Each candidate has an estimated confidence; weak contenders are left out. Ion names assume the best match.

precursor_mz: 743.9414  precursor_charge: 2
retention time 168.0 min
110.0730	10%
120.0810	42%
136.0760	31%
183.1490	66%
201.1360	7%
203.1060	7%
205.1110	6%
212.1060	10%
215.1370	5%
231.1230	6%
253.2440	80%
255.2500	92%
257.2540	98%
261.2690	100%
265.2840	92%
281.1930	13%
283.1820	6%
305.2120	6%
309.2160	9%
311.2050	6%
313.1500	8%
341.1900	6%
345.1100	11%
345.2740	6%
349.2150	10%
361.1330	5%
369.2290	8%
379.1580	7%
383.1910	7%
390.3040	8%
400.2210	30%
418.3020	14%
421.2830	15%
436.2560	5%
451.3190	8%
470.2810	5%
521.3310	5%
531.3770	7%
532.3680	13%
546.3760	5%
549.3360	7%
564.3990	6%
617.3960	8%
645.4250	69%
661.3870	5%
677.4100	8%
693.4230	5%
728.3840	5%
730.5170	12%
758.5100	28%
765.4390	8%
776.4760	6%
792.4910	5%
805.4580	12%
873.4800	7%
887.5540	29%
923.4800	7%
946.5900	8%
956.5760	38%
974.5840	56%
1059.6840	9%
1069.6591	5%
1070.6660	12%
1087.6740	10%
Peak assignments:
y4+	400.22
b1+ +(tmtpro)-L	418.30
b2+ +L	531.38
b3+ +N	645.43
b4+ +L	758.51
b5+ +E	887.55
b6+ +S	974.58
b7+ +L	1087.67
y4-NH3+	383.19
b6-H2O+	956.58
b7-H2O+	1069.66
a1+	390.30
a4+	730.52
a6+	946.59
ID: (tmtpro)-LLNLESLPLGN [secure, 99%]
Mass error: -3.0 ppm | Share of listed intensity explained: 26% | Backbone bonds with an ion: 7 of 10 | Protein match: ATP-dependent RNA helicase SUPV3L1, mitochondrial (Supv3l1, G3H6T7) | Observed mass: 1485.868 Da | Specificity: one end was not made by the enzyme

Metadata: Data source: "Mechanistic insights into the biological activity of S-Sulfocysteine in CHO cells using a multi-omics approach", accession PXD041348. Origin (species): Cricetulus griseus. The study examines how S-sulfocysteine, a cysteine derivative used in feeds, is taken up and metabolized by antibody-producing CHO-K1 GS cells during a fed-batch process. Cells fed cysteine or S-sulfocysteine were sampled over culture days for metabolomics and TMT-based proteomics. These runs are high-pH fractions of one TMT-multiplexed day-10 proteome sample. Recorded for this sample: run type: fraction series; strain: CHO-K1 GS; material: cells; extract: tryptic peptides, high pH reversed-phase fraction; fraction: fraction 3. Enzyme: trypsin. The mass spectrometer used for acquisition was timsTOF Pro.